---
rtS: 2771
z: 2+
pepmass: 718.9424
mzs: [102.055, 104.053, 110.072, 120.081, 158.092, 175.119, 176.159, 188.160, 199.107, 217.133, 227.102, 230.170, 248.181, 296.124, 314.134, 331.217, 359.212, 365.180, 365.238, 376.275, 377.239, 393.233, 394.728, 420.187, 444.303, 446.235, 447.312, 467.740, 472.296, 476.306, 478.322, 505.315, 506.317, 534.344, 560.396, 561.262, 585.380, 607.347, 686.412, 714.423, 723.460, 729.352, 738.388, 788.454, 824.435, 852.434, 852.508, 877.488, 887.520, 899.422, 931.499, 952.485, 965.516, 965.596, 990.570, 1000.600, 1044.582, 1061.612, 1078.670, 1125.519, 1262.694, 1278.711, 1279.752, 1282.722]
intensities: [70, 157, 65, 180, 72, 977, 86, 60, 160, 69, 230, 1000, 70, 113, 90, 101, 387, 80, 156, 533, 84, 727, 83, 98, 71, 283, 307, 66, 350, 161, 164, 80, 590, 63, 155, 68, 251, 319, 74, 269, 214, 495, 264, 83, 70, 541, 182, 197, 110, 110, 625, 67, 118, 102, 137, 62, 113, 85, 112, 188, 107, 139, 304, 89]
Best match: (+229.16)-ELIEYIAK(+229.16) - 99%
Modified residues: a TMT 6/10/11-plex tag on the N-terminus and a TMT 6/10/11-plex tag on K8
Theoretical neutral mass: 1435.8692 Da
Precursor mass error: +0.7 ppm
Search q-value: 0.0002
From protein: RNA-binding protein KhpA (khpA, A0A6P1ZKP7)
Location: 4-11
Order not shown by the fragments: none
Assignments: 230.170 = intact tag; 376.275 = y1+; 359.212 = b1+; 472.296 = b2+; 447.312 = y2+; 714.423 = b4+; 585.380 = b3+; 723.460 = y4+; 877.488 = b5+; 852.508 = y5+; 560.396 = y3+; 990.570 = b6+; 1078.670 = y7+; 331.217 = a1+; 1061.612 = b7+; 444.303 = a2+; 102.055 = imm(E)
Likely also present: (+229.16)-FVMMNLPESM(+15.99)PADAAER/3 at m/z 718.68, with 175.119 = y1+; 446.235 = y4+; 476.306 = b2+; 561.262 = y5+; 607.347 = b3+; 729.352 = y7+; 738.388 = b4+; 852.434 = b5+; 965.516 = b6+

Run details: Source organism: Oceanidesulfovibrio marinus. Conditions of this sample: run type: fraction series; strain: CS1; material: cells. The digestion used trypsin. Spectra from Q Exactive Plus, fragmentation method HCD.